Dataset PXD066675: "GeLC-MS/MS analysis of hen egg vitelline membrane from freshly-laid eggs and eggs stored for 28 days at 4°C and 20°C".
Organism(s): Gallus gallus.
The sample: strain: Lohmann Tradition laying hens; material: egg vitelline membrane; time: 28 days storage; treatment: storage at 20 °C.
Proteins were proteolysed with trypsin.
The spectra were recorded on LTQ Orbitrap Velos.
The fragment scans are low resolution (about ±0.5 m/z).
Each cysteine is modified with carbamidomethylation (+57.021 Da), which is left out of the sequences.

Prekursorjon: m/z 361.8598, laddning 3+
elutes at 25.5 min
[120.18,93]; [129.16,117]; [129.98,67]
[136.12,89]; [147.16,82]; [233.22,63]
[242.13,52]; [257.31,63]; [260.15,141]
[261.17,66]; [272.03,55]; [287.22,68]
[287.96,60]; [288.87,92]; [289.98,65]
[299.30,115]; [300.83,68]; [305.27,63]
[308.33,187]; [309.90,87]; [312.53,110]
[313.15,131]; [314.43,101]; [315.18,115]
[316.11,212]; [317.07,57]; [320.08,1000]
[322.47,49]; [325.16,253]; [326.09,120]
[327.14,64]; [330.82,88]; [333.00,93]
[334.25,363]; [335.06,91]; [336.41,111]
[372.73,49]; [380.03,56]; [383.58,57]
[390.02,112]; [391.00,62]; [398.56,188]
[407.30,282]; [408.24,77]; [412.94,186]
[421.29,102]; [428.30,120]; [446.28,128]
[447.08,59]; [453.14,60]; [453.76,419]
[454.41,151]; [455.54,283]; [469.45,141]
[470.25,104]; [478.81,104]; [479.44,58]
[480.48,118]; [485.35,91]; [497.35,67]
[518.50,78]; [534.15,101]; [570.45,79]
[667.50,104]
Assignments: y1 +K = 147.16 | y2 +L = 260.15 | y3 +F = 407.30 | y4 +Y = 570.45 | y5 +P = 667.50 | y5^2 = 334.25 | y6^2 +K = 398.56 | b6^2 = 412.94 | b7^2 +L = 469.45 | y1-18 = 129.16 | imm. F = 120.18 | imm. Y = 136.12 | y3 isotope = 408.24
Proposed peptides:
* CQKPYFLK - almost certain, 99%
Theoretical neutral mass: 1082.5583 Da
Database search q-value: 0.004
Neutral mass: 1082.558 Da
Order not shown by the fragments: C1-Q2